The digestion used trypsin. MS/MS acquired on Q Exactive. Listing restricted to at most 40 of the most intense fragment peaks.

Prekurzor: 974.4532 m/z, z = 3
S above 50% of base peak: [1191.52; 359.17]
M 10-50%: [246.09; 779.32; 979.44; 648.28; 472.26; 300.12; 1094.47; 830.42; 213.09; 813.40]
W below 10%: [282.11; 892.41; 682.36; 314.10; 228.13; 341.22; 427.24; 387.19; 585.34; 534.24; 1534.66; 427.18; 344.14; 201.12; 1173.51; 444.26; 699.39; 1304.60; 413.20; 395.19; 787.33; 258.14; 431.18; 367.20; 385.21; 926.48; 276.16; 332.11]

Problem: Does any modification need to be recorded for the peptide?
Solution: Nope.

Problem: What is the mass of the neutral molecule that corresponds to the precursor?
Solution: Neutral mass = 3 × (m/z − 1.00728) = 2920.338 Da.

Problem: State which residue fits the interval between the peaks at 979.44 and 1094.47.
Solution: Gap: 115.03 | Match: aspartate (D) | Residue mass: 115.03

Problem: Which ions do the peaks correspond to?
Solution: {"201.12": "internal SI", "213.09": "internal PD", "228.13": "internal NL", "246.09": "b2", "258.14": "y2-H2O", "276.16": "y2", "282.11": "internal PDS-H2O", "300.12": "internal PDS", "314.10": "internal DES-H2O", "332.11": "internal DES", "341.22": "internal NLI", "344.14": "internal IDD", "359.17": "b3", "387.19": "y3-H2O", "413.20": "internal LPDS", "431.18": "internal SIDD", "444.26": "a4", "472.26": "b4", "534.24": "y4", "585.34": "b5", "648.28": "y5", "682.36": "b6-NH3", "699.39": "b6", "779.32": "y6", "813.40": "b7-NH3", "830.42": "b7", "892.41": "y7", "926.48": "b8-NH3", "979.44": "y8", "1094.47": "y9", "1173.51": "y10-H2O", "1191.52": "y10", "1304.60": "y11", "1534.66": "y13"}

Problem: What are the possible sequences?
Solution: MNLILNMIDESIDDLPDSIMNEEEK - very high, 99%

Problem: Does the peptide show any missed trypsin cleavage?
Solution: No missed cleavages.

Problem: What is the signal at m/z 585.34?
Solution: The signal at m/z 585.34 is annotated b5: the first 5 residues (MNLIL), charge 1+.